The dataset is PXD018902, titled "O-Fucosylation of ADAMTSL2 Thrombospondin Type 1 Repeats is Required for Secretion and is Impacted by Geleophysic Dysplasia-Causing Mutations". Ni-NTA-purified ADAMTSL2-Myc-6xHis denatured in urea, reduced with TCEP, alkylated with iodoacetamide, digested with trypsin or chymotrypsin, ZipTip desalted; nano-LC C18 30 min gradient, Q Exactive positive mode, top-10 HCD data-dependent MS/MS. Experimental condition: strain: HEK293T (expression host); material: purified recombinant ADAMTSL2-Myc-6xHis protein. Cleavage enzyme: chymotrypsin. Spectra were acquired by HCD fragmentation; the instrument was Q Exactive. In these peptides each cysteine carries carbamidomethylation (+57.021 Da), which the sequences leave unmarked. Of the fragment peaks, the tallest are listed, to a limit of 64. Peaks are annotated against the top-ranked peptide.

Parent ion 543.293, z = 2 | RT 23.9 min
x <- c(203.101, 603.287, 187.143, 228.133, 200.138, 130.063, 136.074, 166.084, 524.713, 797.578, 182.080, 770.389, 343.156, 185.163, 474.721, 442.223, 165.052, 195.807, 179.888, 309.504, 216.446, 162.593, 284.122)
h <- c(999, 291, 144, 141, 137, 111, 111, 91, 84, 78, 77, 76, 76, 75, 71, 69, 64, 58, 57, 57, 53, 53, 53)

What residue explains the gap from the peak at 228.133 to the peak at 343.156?
It works out to 115.023, which fits aspartate (D) (residue mass 115.027).

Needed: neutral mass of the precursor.
1084.571 Da, found by subtracting 1.00728 from the m/z and multiplying the difference by 2.

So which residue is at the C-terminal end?
Residue: serine (S).

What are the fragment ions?
200.138 [a2] | 203.101 [y2] | 228.133 [b2] | 343.156 [b3] | 442.223 [b4] | 770.389 [b7]

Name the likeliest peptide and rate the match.
* NLDVSIQLPS | 99%

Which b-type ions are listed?
b2, b3, b4 and b7.

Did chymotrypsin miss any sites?
n = 1; after L2.